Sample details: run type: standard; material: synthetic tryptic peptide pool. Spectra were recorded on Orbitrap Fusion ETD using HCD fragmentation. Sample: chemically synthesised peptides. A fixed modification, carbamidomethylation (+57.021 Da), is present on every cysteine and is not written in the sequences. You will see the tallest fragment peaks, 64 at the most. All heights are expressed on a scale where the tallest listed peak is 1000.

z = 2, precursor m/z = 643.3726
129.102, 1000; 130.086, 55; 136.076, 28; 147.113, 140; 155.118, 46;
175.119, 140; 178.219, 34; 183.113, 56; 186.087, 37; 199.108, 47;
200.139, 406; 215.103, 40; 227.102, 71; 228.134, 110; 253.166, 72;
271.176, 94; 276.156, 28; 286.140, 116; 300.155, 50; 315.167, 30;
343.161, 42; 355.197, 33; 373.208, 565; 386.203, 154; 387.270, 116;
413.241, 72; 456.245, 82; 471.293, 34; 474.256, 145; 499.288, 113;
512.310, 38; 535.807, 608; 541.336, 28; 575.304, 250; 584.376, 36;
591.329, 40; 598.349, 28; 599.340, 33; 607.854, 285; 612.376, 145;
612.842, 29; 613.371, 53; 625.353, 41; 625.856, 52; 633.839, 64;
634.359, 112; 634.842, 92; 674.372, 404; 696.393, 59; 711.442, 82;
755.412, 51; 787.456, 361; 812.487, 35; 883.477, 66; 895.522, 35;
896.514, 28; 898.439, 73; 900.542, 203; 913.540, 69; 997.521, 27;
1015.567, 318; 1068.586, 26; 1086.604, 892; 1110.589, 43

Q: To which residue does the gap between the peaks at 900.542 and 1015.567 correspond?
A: The distance between the peaks is 115.025, which fits the residue mass of aspartate (D), 115.027.

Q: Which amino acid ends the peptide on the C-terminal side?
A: That is lysine (K).

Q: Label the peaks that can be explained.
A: 147.113 is y1+, 276.156 is y2+, 373.208 is y3+, 474.256 is y4+, 575.304 is y5+, 674.372 is y6+, 787.456 is y7+, 900.542 is y8+, 1015.567 is y9+, 1086.604 is y10+, 607.854 is y11++, 200.139 is b2+, 271.176 is b3+, 386.203 is b4+, 499.288 is b5+, 612.376 is b6+, 711.442 is b7+, 812.487 is b8+, 913.540 is b9+, 129.102 is y1-H2O+, 130.086 is y1-NH3+, 355.197 is y3-H2O+, 456.245 is y4-H2O+, 1068.586 is y10-H2O+, 599.340 is y11-NH3++, 183.113 is b2-NH3+, 253.166 is b3-H2O+, 895.522 is b9-H2O+, 896.514 is b9-NH3+, 471.293 is a5+, 584.376 is a6+, 199.108 is internal-TP, 227.102 is internal-PE, 300.155 is internal-ADL, 315.167 is internal-KAD, 413.241 is internal-ADLI, 613.371 is b6+ iso1

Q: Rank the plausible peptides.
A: AKADLIVTTPEK (confidence 99%)

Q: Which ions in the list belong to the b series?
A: b2, b3, b4, b5, b6, b7, b8 and b9.

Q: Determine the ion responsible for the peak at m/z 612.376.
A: At m/z 612.376 the ion is b6+, which denotes the first 6 residues (AKADLI), charge 1+.

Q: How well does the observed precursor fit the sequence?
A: From the calculated m/z, 643.3717, an error of +1.3 ppm follows.

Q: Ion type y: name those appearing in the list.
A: y1, y2, y3, y4, y5, y6, y7, y8, y9, y10 and y11.